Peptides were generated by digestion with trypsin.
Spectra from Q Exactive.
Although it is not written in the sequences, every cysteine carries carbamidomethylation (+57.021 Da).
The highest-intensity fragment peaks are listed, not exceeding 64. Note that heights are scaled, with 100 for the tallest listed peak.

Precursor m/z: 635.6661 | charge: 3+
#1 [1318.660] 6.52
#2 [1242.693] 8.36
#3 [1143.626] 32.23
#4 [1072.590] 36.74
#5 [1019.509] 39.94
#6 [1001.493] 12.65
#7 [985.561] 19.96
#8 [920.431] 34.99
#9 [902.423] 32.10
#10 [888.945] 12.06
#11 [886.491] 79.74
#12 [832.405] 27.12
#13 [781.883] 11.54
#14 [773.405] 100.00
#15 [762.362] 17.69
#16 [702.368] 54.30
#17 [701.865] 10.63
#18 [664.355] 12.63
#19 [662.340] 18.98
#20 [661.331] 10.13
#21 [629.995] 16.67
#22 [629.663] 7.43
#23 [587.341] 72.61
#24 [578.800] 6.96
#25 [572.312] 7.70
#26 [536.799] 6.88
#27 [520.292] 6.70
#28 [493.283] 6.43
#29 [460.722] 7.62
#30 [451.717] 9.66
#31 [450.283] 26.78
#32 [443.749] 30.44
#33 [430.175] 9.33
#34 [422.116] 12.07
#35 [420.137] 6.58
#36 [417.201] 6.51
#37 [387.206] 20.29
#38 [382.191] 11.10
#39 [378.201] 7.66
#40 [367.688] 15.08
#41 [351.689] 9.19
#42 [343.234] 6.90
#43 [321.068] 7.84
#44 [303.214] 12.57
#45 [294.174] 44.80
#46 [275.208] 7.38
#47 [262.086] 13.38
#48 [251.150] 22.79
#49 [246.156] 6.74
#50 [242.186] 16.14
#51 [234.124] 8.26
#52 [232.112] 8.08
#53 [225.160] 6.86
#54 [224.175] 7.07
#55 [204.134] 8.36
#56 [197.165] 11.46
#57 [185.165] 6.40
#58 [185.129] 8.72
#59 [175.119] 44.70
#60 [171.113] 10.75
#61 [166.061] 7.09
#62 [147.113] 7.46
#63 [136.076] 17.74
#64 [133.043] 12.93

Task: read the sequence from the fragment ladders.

The precursor is at m/z 635.6661, its charge is 3+, and its neutral mass is 1903.976 Da.

With water plus a proton (19.018) as the starting point, the y ladder from the C-terminus reads:
y1 175.119: +156.101 = R
y2 303.214: +128.095 = K
y3 450.283: +147.069 = F
y4 587.341: +137.058 = H
y5 702.368: +115.027 = D
y6 773.405: +71.037 = A
y7 886.491: +113.086 = L/I
y8 985.561: +99.070 = V
y9 1072.590: +87.029 = S
y10 1143.626: +71.036 = A
y11 1242.693: +99.067 = V
Between the last y ion and the whole peptide (MH+): 662.29 = a gap of unknown composition

Take a proton (1.007) as the start and read the b series from the N-terminus:
b2 242.186: +241.179 = possibly K + L/I
b3 343.234: +101.048 = T
b 762.362: +419.128 = a gap of unknown composition
b 920.431: +158.069 = possibly A + S, or G + T
b 1019.509: +99.078 = V
b 1318.660: +299.151 = possibly L/I + W

From b 343.234, y 1242.693 and the neutral mass: 320.06 = a gap consistent with C(+57.02) + C(+57.02)

That gives <gap 241.179>T<gap 320.06>VASVLADHFKR; these steps do not settle the rest. Leu and Ile weigh the same, so both are written L.

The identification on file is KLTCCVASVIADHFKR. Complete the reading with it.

241.179 = KL (calculated 241.179)
320.06 = C[Carbamidomethyl]C[Carbamidomethyl] (calculated 320.061)
Peptide mass: 1903.976 Da (calculated).

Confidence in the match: firm, 99%
Fragment assignments:
* 175.119 = y1
* 303.214 = y2
* 450.283 = y3
* 587.341 = y4
* 294.174 = y4 2+
* 702.368 = y5
* 351.689 = y5 2+
* 773.405 = y6
* 387.206 = y6 2+
* 886.491 = y7
* 443.749 = y7 2+
* 985.561 = y8
* 493.283 = y8 2+
* 1072.590 = y9
* 536.799 = y9 2+
* 1143.626 = y10
* 572.312 = y10 2+
* 1242.693 = y11
* 701.865 = y12 2+
* 781.883 = y13 2+
* 832.405 = y14 2+
* 888.945 = y15 2+
* 242.186 = b2
* 343.234 = b3
* 762.362 = b6
* 417.201 = b7 2+
* 920.431 = b8
* 460.722 = b8 2+
* 1019.509 = b9
* 1318.660 = b12
* 378.201 = y6-H2O 2+
* 224.175 = b2-H2O
* 225.160 = b2-NH3
* 902.423 = b8-H2O
* 451.717 = b8-H2O 2+
* 1001.493 = b9-H2O
* 629.663 = prec-H2O 3+
* 629.995 = prec-NH3 3+
* 171.113 = int VA
* 185.129 = int IA
* 262.086 = int TC
* 321.068 = int CC
* 420.137 = int CCV
* 422.116 = int TCC
* 133.043 = imm. C(cam)